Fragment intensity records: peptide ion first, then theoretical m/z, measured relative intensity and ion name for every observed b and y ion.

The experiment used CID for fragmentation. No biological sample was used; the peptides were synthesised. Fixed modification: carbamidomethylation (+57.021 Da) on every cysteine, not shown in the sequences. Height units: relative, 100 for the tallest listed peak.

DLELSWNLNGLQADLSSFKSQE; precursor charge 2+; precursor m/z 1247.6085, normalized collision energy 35
491.246 48 y4
558.277 11 b5
620.296 3 y11 2+
638.314 34 y5
725.346 39 y6
744.356 49 b6
812.378 83 y7
925.463 43 y8
968.974 20 y17 2+
971.483 49 b8
1012.490 6 y18 2+
1040.490 66 y9
1066.537 7 b19 2+
1069.032 31 y19 2+
1085.526 14 b9
1110.053 8 b20 2+
1111.527 100 y10
1142.548 15 b10
1174.082 28 b21 2+
1190.095 5 y21 2+
1255.632 8 b11
1383.690 17 b12
1409.691 64 y13
1454.727 13 b13
1523.734 73 y14
1569.754 14 b14
1636.818 21 y15
1682.838 41 b15
1750.861 55 y16
1769.870 18 b16
1936.940 16 y17

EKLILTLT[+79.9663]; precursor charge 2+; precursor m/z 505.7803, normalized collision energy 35
200.032 12 y1
242.660 3 b4 2+
258.145 3 b2
299.202 1 b5 2+
313.116 23 y2
371.229 6 b3
406.268 3 b7 2+
414.164 79 y3
441.259 4 y7 2+
484.313 50 b4
527.248 100 y4
597.397 16 b5
640.332 12 y5
698.445 7 b6
753.416 9 y6
811.529 10 b7

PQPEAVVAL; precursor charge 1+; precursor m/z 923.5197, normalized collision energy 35
452.214 14 b4
523.251 18 b5
622.320 59 b6
698.408 47 y7
721.388 97 b7
792.425 100 b8

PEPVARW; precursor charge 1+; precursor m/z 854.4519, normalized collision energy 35
423.224 2 b4
494.261 3 b5
628.357 100 y5
650.362 17 b6

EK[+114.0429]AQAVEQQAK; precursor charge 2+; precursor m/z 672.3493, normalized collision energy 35
218.150 10 y2
321.664 3 b5 2+
346.208 13 y3
351.693 1 y6 2+
372.188 23 b2
435.719 4 b7 2+
443.225 24 b3
451.241 3 y8 2+
474.267 36 y4
486.759 1 y9 2+
499.749 5 b8 2+
571.283 9 b4
599.297 12 b10 2+
603.310 100 y5
642.321 12 b5
702.378 40 y6
741.389 18 b6
773.415 51 y7
870.432 9 b7
901.474 29 y8
972.511 63 y9
998.490 1 b8
1126.549 5 b9
1197.586 11 b10

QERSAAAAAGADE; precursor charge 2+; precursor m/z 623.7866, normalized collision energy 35
263.087 40 y2
334.124 6 y3
391.146 38 y4
393.199 7 b8 2+
414.210 5 b3
428.717 14 b9 2+
457.228 56 b10 2+
462.183 62 y5
492.746 35 b11 2+
501.242 3 b4
533.220 50 y6
550.260 100 b12 2+
559.757 2 y12 2+
572.279 11 b5
604.257 20 y7
643.316 22 b6
675.294 9 y8
714.353 53 b7
746.332 3 y9
785.390 83 b8
833.364 3 y10
856.427 92 b9
913.449 17 b10
984.486 53 b11
989.465 5 y11
1099.513 3 b12

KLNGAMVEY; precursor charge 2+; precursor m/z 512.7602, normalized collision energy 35
182.081 41 y1
242.186 1 b2
311.124 16 y2
356.229 3 b3
357.702 4 b7 2+
410.192 9 y3
413.251 8 b4
422.223 19 b8 2+
484.288 16 b5
541.233 10 y4
615.328 15 b6
669.291 3 y6
714.397 53 b7
783.334 3 y7
843.439 100 b8

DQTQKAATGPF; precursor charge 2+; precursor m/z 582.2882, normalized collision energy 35
244.093 20 b2
263.139 41 y2
320.160 33 y3
345.140 8 b3
346.192 1 y7 2+
372.188 2 b7 2+
410.222 3 y8 2+
421.208 38 y4
422.712 2 b8 2+
451.222 2 b9 2+
460.745 9 y9 2+
473.199 12 b4
492.245 17 y5
499.749 15 b10 2+
524.775 17 y10 2+
563.282 100 y6
601.294 6 b5
672.331 13 b6
691.377 23 y7
743.368 59 b7
819.436 21 y8
844.416 53 b8
901.437 33 b9
920.484 46 y9
998.490 3 b10

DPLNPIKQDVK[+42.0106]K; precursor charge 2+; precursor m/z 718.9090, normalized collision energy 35
317.218 3 y2
326.171 2 b3
416.287 4 y3
440.214 4 b4
499.306 2 y8 2+
531.314 4 y4
556.327 8 y9 2+
612.869 4 y10 2+
645.856 1 b11 2+
659.372 2 y5
661.396 100 y11 2+
787.467 3 y6
900.551 1 y7
906.504 2 b8
997.604 21 y8
1021.531 4 b9
1111.647 5 y9
1120.600 3 b10
1290.705 2 b11

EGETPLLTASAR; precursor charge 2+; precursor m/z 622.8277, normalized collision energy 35
246.156 2 y2
316.114 4 b3
333.188 9 y3
404.225 26 y4
414.751 28 y8 2+
417.162 11 b4
465.274 7 y9 2+
505.273 60 y5
618.357 9 y6
731.441 4 y7
740.383 7 b7
828.494 100 y8
841.430 4 b8
912.467 2 b9
929.541 14 y9
1058.584 1 y10

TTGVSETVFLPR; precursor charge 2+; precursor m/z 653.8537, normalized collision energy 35
203.103 4 b2
260.124 4 b3
272.172 39 y2
359.193 14 b4
366.724 2 y6 2+
385.256 43 y3
431.245 7 y7 2+
446.225 6 b5
474.761 4 y8 2+
524.295 4 y9 2+
532.324 72 y4
552.806 11 y10 2+
575.267 12 b6
603.330 8 y11 2+
631.393 40 y5
676.315 6 b7
732.440 34 y6
775.383 13 b8
861.483 23 y7
922.452 19 b9
948.515 100 y8
1035.536 25 b10
1047.583 7 y9
1104.605 28 y10
1132.589 2 b11

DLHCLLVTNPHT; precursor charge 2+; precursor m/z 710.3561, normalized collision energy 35
257.124 12 y2
354.177 39 y3
366.177 33 b3
468.220 20 y4
526.208 29 b4
527.771 7 y9 2+
533.771 2 b9 2+
569.268 75 y5
582.298 2 b10 2+
596.301 100 y10 2+
639.292 56 b5
650.827 56 b11 2+
652.843 36 y11 2+
668.336 79 y6
752.376 94 b6
781.420 63 y7
851.444 99 b7
894.504 44 y8
952.492 49 b8
1054.535 70 y9
1066.535 38 b9
1163.588 6 b10
1191.594 3 y10

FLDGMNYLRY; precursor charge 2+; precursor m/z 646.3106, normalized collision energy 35
261.160 24 b2
338.182 33 y2
376.187 17 b3
433.208 4 b4
451.266 33 y3
516.234 4 y8 2+
555.774 69 b9 2+
564.249 15 b5
572.776 8 y9 2+
614.330 25 y4
678.292 6 b6
728.373 51 y5
841.355 9 b7
859.413 11 y6
916.435 31 y7
954.439 9 b8
1031.462 100 y8
1110.540 4 b9
1144.546 2 y9